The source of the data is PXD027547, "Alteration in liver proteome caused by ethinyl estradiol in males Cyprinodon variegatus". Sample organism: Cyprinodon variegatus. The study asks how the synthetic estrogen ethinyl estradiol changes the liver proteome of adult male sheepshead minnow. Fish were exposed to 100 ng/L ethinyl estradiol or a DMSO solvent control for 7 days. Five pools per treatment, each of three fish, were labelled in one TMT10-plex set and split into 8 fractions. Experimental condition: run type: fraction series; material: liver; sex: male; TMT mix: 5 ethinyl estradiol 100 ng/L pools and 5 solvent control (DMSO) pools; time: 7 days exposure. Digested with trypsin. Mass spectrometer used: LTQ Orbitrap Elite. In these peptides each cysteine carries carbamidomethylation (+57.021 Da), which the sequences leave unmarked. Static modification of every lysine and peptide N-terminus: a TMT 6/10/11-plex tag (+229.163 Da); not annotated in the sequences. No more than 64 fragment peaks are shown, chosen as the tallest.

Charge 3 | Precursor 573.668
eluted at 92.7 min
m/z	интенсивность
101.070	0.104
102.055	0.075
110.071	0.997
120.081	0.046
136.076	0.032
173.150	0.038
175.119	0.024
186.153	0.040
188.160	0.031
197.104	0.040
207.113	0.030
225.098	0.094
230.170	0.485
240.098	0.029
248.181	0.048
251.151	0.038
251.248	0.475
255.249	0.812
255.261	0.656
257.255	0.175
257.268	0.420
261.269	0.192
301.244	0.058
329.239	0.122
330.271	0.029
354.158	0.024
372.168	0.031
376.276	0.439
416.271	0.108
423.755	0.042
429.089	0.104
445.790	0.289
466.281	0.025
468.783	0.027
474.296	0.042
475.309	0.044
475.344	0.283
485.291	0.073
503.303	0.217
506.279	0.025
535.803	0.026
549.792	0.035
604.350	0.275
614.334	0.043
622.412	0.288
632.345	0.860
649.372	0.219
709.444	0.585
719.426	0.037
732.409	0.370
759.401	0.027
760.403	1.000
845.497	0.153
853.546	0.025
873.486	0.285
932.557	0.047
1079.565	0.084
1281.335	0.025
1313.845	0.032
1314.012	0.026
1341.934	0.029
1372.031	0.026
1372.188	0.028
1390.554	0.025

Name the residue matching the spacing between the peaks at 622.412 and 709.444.
gap=87.032; residue=serine (S); residue mass=87.032

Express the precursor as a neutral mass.
The calculation (m/z − 1.00728) × 3 returns 1717.982 Da.

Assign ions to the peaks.
ion	m/z
y1	376.276
y2	475.344
y3	622.412
y4	709.444
y5++	423.755
b1	329.239
b2	416.271
b3	503.303
b4	632.345
b5	760.403
b6	873.486
b3-H2O	485.291
b4-H2O	614.334
b8-H2O	1079.565
a1	301.244
a3	475.309
a4	604.350
a5	732.409
a6	845.497
HS-CO internal	197.104
HS internal	225.098
LH internal	251.151
HSF-H2O internal	354.158
HSF internal	372.168
imm Q	101.070
imm E	102.055
imm H	110.071
imm F	120.081
intact tag	230.170

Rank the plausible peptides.
VSSEQLHSFVK
Chance of being right: 99%

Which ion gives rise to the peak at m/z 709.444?
mz=709.444; ion=y4; description=the last 4 residues (SFVK), charge 1+

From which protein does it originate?
Ubiquinol-cytochrome c reductase core protein 2a (A0A3Q2G269), residues 206 to 216.